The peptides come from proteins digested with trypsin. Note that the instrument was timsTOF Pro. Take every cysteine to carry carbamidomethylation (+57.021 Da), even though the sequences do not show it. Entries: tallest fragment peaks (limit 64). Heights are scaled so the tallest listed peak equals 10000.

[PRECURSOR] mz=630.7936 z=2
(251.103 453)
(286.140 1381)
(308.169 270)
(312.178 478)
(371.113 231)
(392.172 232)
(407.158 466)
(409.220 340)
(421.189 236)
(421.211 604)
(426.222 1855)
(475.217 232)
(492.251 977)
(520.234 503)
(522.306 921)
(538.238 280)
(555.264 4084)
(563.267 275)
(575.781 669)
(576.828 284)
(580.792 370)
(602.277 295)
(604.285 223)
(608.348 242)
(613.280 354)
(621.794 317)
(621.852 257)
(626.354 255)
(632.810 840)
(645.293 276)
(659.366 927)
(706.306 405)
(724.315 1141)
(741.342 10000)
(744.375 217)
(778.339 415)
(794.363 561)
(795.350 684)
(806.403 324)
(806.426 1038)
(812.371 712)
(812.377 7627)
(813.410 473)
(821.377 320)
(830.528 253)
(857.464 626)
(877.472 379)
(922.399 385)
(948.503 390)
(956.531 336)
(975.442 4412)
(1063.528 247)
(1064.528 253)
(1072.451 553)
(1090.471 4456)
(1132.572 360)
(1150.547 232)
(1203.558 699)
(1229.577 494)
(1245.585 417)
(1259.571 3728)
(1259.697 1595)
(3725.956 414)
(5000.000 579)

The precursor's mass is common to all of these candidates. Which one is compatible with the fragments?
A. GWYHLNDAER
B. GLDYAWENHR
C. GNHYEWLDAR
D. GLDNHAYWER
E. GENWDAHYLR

The answer is B, GLDYAWENHR. Per candidate, the matched b and y ions number 2 for A, 11 for B, 2 for C, 5 for D and 3 for E.

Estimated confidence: 0.99
Fragment annotation: 741.34 y5, 812.38 y6, 1090.47 y8, 975.44 y7, 555.26 y4, 426.22 y3, 286.14 b3, 724.32 y5-NH3, 1203.56 y9, 795.35 y6-NH3, 794.36 y6-H2O, 1072.45 y8-H2O, 520.23 b5, 312.18 y2, 621.79 precursor-H2O++, 602.28 y9++, 538.24 y4-NH3, 421.19 int(YAW)